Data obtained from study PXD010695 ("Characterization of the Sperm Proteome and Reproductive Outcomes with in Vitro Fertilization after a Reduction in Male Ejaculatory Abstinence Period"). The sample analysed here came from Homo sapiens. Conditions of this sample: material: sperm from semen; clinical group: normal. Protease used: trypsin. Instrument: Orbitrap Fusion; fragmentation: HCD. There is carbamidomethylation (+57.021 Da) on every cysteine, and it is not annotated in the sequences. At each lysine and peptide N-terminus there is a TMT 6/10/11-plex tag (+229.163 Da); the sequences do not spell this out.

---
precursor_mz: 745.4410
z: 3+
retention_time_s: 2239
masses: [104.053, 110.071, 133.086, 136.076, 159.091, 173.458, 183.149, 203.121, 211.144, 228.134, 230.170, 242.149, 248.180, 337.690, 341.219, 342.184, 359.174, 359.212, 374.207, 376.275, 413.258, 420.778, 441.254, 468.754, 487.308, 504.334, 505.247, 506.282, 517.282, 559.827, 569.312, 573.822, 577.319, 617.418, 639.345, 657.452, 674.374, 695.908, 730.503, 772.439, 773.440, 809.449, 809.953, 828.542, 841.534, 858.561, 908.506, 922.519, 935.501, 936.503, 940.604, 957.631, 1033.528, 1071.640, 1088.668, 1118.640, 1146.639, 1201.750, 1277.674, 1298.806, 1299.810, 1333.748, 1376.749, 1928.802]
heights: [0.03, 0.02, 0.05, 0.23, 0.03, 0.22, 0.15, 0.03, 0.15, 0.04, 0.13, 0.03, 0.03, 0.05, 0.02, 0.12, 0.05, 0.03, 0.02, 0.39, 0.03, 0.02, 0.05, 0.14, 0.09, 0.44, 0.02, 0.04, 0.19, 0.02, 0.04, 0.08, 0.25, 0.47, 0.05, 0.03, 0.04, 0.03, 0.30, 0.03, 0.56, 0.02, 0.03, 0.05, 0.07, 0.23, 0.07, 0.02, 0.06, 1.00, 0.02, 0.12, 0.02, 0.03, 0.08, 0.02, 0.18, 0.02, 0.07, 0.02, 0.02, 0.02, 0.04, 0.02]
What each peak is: y1 (376.275) | y2 (504.334) | y3 (617.418) | y4 (730.503) | y5 (858.561) | y6 (957.631) | y7 (1088.668) | y8 (1201.750) | y9 (1298.806) | b1 (359.212) | b2 (506.282) | b3 (577.319) | b4 (674.374) | b5 (773.440) | b6 (936.503) | b8 (1146.639) | b9 (1277.674) | b10 (1376.749) | y2-NH3 (487.308) | y5-NH3 (841.534) | y6-NH3 (940.604) | y7-NH3 (1071.640) | a6 (908.506) | a8 (1118.640) | internal-PI-CO (183.149) | internal-PI (211.144) | internal-VQ (228.134) | internal-QL (242.149) | internal-VQL (341.219) | internal-PIM (342.184) | internal-MVQ (359.174) | internal-YPI (374.207) | internal-PIMV (441.254) | internal-YPIM (505.247) | internal-PIMVQ (569.312) | imm. M (104.053) | imm. Y (136.076) | whole tag (230.170) | y9 M+1 (1299.810)
Interpretation: EFAPVYPIMVQLLQK
Conf.: 0.99
Formula: C101[13C]8H174N20[15N]2O25S
Calculated mass: 2233.2950 Da
Precursor error: +2.7 ppm
Bond coverage: 14 of 14
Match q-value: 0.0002
Taxon: Homo sapiens
Observed mass: 2233.301 Da